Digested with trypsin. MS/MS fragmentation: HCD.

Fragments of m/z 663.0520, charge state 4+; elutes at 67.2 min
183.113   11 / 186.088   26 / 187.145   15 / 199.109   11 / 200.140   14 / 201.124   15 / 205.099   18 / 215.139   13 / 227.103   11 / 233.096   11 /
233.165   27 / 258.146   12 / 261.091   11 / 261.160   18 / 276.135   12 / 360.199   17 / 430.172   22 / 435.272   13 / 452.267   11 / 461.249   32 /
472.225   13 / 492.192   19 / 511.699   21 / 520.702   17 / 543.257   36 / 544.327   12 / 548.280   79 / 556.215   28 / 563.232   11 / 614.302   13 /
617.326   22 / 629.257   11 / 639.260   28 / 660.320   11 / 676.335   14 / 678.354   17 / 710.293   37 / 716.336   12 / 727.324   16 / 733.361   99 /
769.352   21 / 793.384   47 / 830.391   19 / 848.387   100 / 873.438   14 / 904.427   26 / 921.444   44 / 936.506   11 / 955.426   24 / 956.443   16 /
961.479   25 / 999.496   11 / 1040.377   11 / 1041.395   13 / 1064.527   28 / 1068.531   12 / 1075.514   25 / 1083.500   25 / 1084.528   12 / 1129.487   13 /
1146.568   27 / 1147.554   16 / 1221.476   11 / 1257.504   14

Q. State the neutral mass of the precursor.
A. Result 2648.179 Da; calc: (m/z − 1.00728) × 4.

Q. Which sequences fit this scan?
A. FPSC[Carbamidomethyl]FAC[Carbamidomethyl]STAAGFVANIDGQSTNAR
Match probability: 0.99
Other candidates: none

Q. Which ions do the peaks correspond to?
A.
int AN	186.09
int GF	205.10
int AGF	276.14
y(3)	360.20
y(4)	461.25
b(4)	492.19
y(5)	548.28
int PSC[Carbamidomethyl]FA	563.23
y(12)-H2O^2	614.30
b(5)	639.26
y(6)	676.34
b(6)	710.29
y(7)-NH3	716.34
y(7)	733.36
y(8)	848.39
y(9)	961.48
y(10)	1075.51
b(12)	1257.50